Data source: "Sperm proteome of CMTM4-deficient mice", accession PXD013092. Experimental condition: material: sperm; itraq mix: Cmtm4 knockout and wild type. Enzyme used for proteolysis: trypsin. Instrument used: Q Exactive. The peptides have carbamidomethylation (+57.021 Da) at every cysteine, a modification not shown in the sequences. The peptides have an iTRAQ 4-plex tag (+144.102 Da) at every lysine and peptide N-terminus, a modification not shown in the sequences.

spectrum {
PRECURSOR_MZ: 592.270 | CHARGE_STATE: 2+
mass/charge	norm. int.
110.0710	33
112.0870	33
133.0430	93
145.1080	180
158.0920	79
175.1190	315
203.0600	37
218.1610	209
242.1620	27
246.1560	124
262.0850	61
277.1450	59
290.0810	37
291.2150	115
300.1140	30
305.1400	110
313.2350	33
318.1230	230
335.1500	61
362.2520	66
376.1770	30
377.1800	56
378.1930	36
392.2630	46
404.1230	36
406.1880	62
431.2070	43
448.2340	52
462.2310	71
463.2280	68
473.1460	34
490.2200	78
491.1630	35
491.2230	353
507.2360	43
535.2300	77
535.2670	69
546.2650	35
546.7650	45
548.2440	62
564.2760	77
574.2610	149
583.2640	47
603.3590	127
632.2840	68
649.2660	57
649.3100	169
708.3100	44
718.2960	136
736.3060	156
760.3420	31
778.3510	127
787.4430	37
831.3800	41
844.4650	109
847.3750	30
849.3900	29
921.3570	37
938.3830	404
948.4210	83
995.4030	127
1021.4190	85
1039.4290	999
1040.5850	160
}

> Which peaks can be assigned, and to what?
175.1190 [y1], 335.1500 [y2], 448.2340 [y3], 535.2670 [y4], 649.3100 [y5], 778.3510 [y6], 938.3830 [y7], 246.1560 [b1], 406.1880 [b2], 535.2300 [b3], 736.3060 [b5], 849.3900 [b6], 158.0920 [y1-NH3], 318.1230 [y2-NH3], 431.2070 [y3-NH3], 632.2840 [y5-NH3], 760.3420 [y6-H2O], 921.3570 [y7-NH3], 718.2960 [b5-H2O], 831.3800 [b6-H2O], 218.1610 [a1], 378.1930 [a2], 507.2360 [a3], 708.3100 [a5], 583.2640 [precursor-H2O++], 262.0850 [internal CE-CO], 290.0810 [internal CE], 404.1230 [internal CEN], 112.0870 [R-NH3 immonium], 133.0430 [C(cam) immonium], 145.1080 [cleaved tag]

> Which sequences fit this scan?
1. TCENSLCR - 0.99

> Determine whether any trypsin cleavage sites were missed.
No.

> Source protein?
GLIPR1-like protein 1 (Glipr1l1, Q9DAG6), residues 203 to 210.